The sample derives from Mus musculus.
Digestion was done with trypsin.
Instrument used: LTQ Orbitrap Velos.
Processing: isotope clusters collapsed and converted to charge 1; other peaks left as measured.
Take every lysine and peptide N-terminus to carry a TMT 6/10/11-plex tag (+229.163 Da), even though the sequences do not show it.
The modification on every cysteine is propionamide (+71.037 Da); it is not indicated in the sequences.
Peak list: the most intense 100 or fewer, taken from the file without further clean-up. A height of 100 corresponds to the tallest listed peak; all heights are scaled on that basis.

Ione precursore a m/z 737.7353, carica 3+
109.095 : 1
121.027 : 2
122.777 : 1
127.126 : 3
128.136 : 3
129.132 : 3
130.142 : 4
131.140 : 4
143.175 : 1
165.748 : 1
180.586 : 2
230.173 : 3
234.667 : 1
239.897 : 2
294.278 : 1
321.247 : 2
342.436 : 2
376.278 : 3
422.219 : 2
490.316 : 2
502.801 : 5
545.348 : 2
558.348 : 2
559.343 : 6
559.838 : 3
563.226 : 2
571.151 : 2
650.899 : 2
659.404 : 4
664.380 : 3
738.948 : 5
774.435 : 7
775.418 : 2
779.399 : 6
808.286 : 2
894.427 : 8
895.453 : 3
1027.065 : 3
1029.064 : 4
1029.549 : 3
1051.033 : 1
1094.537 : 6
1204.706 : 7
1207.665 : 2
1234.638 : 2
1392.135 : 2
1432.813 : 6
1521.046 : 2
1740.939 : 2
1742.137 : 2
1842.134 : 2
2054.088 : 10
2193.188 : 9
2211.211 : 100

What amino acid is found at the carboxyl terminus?
Lysine (K).

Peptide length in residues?
Peptide length = 13 residues.

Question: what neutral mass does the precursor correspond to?
2210.184 Da, where the mass equals 3 times (m/z − 1.00728).

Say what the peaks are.
  2211.211 p
  894.427 y5
  774.435 b10^2
  1204.706 b7
  1432.813 b9
  559.343 b6^2
  779.399 y4
  1094.537 y7
  502.801 b5^2
  131.140 reporter ion
  130.142 reporter ion
  659.404 b8^2
  127.126 reporter ion
  664.380 y3
  128.136 reporter ion
  129.132 reporter ion
  376.278 y1
  230.173 whole tag
  490.316 y2

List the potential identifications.
KSSENLSLDDCNK - 0.99

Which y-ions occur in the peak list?
y1, y2, y3, y4, y5 and y7.

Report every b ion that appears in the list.
b5, b6, b7, b8, b9 and b10.

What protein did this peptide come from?
MAP7 domain-containing protein 2 (Map7d2, A2AG50), residues 750 to 762.